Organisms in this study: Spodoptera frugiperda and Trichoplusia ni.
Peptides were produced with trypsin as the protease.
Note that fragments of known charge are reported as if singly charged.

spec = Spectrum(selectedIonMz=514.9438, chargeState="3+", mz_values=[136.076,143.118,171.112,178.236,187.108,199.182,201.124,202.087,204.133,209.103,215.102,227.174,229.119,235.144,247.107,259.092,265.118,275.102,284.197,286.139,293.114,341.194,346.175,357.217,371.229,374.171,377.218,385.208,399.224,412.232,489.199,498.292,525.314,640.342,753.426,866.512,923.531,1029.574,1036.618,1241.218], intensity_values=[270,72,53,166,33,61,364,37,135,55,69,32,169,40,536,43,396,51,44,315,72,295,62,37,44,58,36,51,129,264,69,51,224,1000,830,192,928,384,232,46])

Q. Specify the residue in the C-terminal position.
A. Lysine (K).

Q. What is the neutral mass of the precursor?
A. The m/z less the proton mass (1.00728), all multiplied by 3, is 1541.810 Da.

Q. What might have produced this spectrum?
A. EYVDLGLIDIAHGK
Probability correct: 0.99

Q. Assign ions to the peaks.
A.
640.342: y_6
923.531: y_9
753.426: y_7
265.118: a_2
201.124: internal-DL-CO
286.139: internal-DLG
341.194: y_3
136.076: imm Y
412.232: y_4
1036.618: y_10
525.314: y_5
866.512: y_8
229.119: internal-DL
204.133: y_2
399.224: internal-DLGL
143.118: internal-LG-CO
293.114: b_2
215.102: internal-VD
489.199: b_4-H2O
374.171: b_3-H2O
209.103: internal-AH
171.112: internal-LG
275.102: b_2-H2O
385.208: internal-VDLG
284.197: internal-LGL
377.218: y_7^2+
187.108: y_2-NH3

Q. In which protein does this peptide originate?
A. Trafficking protein particle complex subunit 12 (LOC113494391, A0A7E5VJN8, Trichoplusia ni), residues 456 to 469.

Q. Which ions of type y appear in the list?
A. y2, y3, y4, y5, y6, y7, y8, y9 and y10.